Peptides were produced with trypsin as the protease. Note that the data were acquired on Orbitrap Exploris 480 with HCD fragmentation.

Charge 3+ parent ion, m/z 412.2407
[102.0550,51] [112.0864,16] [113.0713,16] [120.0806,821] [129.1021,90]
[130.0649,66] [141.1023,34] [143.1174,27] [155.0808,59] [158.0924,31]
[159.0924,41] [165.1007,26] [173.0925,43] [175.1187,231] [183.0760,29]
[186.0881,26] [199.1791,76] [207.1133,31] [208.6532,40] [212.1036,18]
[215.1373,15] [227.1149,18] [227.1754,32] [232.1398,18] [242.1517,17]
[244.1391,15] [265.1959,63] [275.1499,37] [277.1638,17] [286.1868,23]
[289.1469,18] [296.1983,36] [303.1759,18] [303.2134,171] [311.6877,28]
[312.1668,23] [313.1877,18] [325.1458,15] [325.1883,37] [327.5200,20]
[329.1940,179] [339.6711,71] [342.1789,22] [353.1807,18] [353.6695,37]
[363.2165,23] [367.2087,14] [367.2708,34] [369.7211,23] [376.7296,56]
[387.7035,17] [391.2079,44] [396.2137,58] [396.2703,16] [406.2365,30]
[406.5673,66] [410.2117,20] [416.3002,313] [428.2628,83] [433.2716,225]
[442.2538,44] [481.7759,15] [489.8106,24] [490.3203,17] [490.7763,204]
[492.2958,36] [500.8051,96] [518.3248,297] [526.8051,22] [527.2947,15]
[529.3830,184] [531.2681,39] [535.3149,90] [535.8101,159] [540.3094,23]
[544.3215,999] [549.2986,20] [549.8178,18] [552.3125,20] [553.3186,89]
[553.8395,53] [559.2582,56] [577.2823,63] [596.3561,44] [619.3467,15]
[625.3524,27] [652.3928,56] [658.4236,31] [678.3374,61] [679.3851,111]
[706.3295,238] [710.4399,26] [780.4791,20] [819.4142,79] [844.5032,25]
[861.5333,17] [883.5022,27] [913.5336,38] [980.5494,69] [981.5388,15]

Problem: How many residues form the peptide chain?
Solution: 9 residues in total.

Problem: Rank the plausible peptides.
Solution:
  FSRWELLKR, 0.99

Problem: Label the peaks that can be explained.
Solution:
| m/z | ion |
|---|---|
| 102.0550 | Imm-E |
| 112.0864 | Imm-R-NH3 |
| 120.0806 | Imm-F |
| 158.0924 | y1-NH3+ |
| 159.0924 | Imm-W |
| 175.1187 | y1+ |
| 207.1133 | a2+ |
| 208.6532 | y3++ |
| 244.1391 | int. SR |
| 265.1959 | y4++ |
| 286.1868 | y2-NH3+ |
| 289.1469 | b4++ |
| 303.2134 | y2+ |
| 353.6695 | b5++ |
| 363.2165 | a3+ |
| 391.2079 | b3+ |
| 406.2365 | precursor-H2O+++ |
| 406.5673 | precursor-NH3+++ |
| 410.2117 | b6++ |
| 416.3002 | y3+ |
| 492.2958 | y7-NH3++ |
| 500.8051 | y7++ |
| 529.3830 | y4+ |
| 535.3149 | y8-H2O++ |
| 535.8101 | y8-NH3++ |
| 544.3215 | y8++ |
| 559.2582 | int. SRWE |
| 577.2823 | b4+ |
| 658.4236 | y5+ |
| 678.3374 | a5+ |
| 706.3295 | b5+ |
| 819.4142 | b6+ |
| 844.5032 | y6+ |
Probable co-eluting peptide: LLNASAVPCKVHLGAR, charge 4, m/z 412.99; its peaks: b2+ 227.1754, y3+ 303.1759, y5+ 553.3186, y6+ 652.3928, y7+ 780.4791, y9+ 980.5494